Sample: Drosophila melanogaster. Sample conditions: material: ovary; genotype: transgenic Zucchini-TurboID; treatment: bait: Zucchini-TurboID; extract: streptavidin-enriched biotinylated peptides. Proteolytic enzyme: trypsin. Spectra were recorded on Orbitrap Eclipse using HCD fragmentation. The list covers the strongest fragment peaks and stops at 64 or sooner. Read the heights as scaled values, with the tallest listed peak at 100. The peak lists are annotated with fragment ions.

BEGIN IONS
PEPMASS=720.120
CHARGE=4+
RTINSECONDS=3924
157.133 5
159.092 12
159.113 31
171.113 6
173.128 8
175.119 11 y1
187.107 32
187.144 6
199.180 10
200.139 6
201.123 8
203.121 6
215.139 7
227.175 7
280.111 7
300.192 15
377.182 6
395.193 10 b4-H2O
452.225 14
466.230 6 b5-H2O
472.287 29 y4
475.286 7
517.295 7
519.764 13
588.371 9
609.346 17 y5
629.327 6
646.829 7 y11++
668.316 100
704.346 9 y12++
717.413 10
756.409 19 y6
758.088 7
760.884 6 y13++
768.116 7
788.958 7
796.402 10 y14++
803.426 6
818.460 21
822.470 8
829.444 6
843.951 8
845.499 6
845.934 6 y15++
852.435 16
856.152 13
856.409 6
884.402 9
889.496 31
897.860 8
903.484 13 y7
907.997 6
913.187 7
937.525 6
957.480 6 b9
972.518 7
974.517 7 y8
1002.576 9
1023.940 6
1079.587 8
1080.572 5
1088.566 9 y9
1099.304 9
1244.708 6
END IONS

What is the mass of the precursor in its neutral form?
2876.451 Da, the result of (m/z minus 1.00728) times 4.

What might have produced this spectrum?
[Gln->pyro-Glu]-QLSTAGKC[Carbamidomethyl]KVMVAIDGFNAFFHPVTR (0.99)

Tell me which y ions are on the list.
y1, y4, y5, y6, y7, y8, y9, y11, y12, y13, y14 and y15.